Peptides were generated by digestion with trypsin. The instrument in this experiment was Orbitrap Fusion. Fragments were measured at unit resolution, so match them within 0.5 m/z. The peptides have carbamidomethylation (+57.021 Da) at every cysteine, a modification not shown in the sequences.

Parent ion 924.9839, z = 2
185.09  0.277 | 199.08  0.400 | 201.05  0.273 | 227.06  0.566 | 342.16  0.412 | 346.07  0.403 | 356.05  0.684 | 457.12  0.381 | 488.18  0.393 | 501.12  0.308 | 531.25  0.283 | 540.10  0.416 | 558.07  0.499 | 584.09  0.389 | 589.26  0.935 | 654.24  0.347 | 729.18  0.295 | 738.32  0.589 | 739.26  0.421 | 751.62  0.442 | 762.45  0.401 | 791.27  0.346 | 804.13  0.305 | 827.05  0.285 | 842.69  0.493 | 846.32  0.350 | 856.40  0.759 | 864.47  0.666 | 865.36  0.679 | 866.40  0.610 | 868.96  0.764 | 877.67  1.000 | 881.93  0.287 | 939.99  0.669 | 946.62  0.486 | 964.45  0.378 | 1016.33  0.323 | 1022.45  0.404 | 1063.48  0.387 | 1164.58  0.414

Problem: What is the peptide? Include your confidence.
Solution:
1. IDPEETTVVYITGNGLK 0.99

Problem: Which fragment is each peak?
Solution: [(201.05, "a2"), (488.18, "y5"), (584.09, "b5"), (589.26, "y6"), (762.45, "y14++"), (865.36, "y8"), (964.45, "y9"), (1063.48, "y10"), (1164.58, "y11")]

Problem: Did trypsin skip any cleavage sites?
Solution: No site was missed.